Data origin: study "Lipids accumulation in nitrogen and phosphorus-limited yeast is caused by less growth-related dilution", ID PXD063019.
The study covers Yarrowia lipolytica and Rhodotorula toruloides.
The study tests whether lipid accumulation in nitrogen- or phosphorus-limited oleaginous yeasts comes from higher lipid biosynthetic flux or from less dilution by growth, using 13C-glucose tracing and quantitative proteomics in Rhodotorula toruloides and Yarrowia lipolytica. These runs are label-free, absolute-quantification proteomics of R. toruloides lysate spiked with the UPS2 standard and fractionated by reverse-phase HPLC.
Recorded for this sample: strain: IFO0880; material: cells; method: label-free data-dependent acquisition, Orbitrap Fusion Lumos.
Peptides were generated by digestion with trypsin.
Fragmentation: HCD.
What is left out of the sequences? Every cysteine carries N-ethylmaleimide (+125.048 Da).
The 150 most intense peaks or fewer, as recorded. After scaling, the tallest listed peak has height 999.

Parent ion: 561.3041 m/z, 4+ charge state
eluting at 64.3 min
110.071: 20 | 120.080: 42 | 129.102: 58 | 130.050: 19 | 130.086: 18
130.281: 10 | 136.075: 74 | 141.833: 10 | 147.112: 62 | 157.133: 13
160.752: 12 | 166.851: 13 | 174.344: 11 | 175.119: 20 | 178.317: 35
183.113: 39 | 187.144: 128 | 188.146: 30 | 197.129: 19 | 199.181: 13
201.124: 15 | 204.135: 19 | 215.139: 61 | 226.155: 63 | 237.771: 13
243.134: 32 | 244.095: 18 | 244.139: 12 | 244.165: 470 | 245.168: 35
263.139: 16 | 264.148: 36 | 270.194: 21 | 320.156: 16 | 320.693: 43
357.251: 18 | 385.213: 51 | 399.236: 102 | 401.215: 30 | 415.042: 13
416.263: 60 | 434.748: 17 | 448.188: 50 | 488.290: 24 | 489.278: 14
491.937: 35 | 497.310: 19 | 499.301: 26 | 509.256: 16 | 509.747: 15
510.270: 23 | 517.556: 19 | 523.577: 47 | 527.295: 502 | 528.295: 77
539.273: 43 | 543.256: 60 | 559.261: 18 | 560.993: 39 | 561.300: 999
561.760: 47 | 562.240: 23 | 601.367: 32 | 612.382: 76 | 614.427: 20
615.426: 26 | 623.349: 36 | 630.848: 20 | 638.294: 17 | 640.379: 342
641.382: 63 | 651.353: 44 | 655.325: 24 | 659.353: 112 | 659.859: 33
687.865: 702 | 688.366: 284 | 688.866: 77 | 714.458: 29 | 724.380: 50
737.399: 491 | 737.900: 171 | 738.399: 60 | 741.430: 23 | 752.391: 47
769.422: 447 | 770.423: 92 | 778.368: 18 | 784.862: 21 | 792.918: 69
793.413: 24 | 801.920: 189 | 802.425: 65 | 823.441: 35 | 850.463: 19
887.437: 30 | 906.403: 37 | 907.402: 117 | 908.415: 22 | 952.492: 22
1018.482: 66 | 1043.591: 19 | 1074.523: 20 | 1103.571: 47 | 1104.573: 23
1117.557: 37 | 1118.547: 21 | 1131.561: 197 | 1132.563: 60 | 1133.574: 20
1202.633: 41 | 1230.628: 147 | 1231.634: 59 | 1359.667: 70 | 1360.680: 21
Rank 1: RLEQLEVGGQRPLDYMIPK
Est. probability: 99%
Lower-ranked matches: none in contention
PTMs: none
Formula: C99H164N28O29S
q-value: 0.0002
Neutral mass: 2241.187 Da
Residues the ladder does not order: R1-L2, Q10-D14
Fragment matches: 147.11 -> y1, 244.17 -> y2, 357.25 -> y3, 488.29 -> y4, 651.35 -> y5, 630.85 -> y10^2, 659.35 -> y11^2, 687.87 -> y12^2, 737.40 -> y13^2, 491.94 -> y13^3, 801.92 -> y14^2, 270.19 -> b2, 399.24 -> b3, 527.30 -> b4, 264.15 -> b4^2, 640.38 -> b5, 320.69 -> b5^2, 769.42 -> b6, 385.21 -> b6^2, 434.75 -> b7^2, 129.10 -> y1-18, 130.09 -> y1-17, 226.16 -> y2-18, 792.92 -> y14-18^2, 510.27 -> b4-17, 623.35 -> b5-17, 752.39 -> b6-17, 499.30 -> a4, 612.38 -> a5, 741.43 -> a6, 215.14 -> int(LE-28), 243.13 -> int(LE), 136.08 -> immonium Y, 244.14 -> int(LE) iso1, 245.17 -> y2 iso1, 528.30 -> b4 iso1, 641.38 -> b5 iso1, 659.86 -> y11^2 iso1, 688.37 -> y12^2 iso1, 688.87 -> y12^2 iso2, 737.90 -> y13^2 iso1, 738.40 -> y13^2 iso2, 770.42 -> b6 iso1, 793.41 -> y14-18^2 iso1, 802.43 -> y14^2 iso1